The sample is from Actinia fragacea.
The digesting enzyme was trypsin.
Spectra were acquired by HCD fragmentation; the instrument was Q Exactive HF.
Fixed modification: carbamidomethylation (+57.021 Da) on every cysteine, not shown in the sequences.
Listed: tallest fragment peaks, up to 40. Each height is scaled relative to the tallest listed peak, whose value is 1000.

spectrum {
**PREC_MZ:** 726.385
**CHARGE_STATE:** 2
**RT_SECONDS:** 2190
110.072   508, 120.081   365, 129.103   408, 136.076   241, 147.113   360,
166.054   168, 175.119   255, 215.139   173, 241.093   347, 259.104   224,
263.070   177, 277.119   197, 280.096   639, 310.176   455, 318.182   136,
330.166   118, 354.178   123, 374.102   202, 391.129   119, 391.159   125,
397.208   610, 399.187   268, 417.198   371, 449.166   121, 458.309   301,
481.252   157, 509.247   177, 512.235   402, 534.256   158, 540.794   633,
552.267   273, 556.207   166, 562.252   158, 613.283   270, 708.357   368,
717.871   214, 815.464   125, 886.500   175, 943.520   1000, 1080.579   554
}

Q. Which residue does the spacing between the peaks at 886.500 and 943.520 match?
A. With a residue mass of 57.021, glycine (G) matches the gap of 57.020.

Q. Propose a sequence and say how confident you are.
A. NGSIHGAELDALVR - firm

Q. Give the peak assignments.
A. y1 175.119, y4 458.309, y7 815.464, y8 886.500, y9 943.520, y10 1080.579, y10^2+ 540.794, b3 259.104, b5 509.247, b3-H2O 241.093, b4-H2O 354.178, a5 481.252, p-NH3^2+ 717.871, immonium H 110.072

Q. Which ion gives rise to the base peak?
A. The ion y9 accounts for m/z 943.520: the last 9 residues (GAELDALVR), charge 1+.